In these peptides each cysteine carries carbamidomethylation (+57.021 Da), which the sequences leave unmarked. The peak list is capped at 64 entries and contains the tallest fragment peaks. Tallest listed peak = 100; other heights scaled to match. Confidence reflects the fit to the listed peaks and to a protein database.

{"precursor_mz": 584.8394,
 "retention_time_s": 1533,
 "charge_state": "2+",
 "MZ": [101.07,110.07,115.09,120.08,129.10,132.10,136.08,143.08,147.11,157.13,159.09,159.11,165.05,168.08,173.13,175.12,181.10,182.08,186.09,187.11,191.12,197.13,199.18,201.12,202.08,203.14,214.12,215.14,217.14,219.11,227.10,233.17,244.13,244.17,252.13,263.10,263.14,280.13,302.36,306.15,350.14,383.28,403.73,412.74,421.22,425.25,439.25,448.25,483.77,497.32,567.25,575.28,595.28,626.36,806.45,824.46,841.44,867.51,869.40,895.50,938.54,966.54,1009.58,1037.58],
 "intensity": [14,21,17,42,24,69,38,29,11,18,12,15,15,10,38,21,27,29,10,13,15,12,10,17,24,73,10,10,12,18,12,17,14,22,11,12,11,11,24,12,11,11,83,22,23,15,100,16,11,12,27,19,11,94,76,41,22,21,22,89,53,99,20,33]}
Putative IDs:
- RIINEPTAAAL (confidence 0.99)
Modified residues: none
Elemental formula: C51H89N15O16
Theoretical neutral mass: 1167.6612 Da
Precursor mass error: +2.6 ppm
Matched intensity: 58%
Bond coverage: 7 of 10
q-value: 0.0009
From protein: Chaperone protein DnaK (dnaK, O32482)
Position in protein: 167-177
Cleavage: one end was not made by the enzyme
Order not fixed by the main ion series: R1-I3, P6-T7
Annotated peaks:
115.09 → AA-CO internal
132.10 → y1
143.08 → AA internal
203.14 → y2
214.12 → AAA internal
227.10 → EP internal
244.13 → TAA internal
383.28 → b3
403.73 → b7-H2O^2
412.74 → b7^2
439.25 → b8-H2O^2
448.25 → b8^2
483.77 → b9^2
497.32 → b4
626.36 → b5
806.45 → b7-H2O
824.46 → b7
867.51 → a8
895.50 → b8
938.54 → a9
966.54 → b9
1009.58 → a10
1037.58 → b10

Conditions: Taxonomy: Legionella pneumophila. For digestion, trypsin was used. The spectra come from Q Exactive, and fragmentation was by HCD.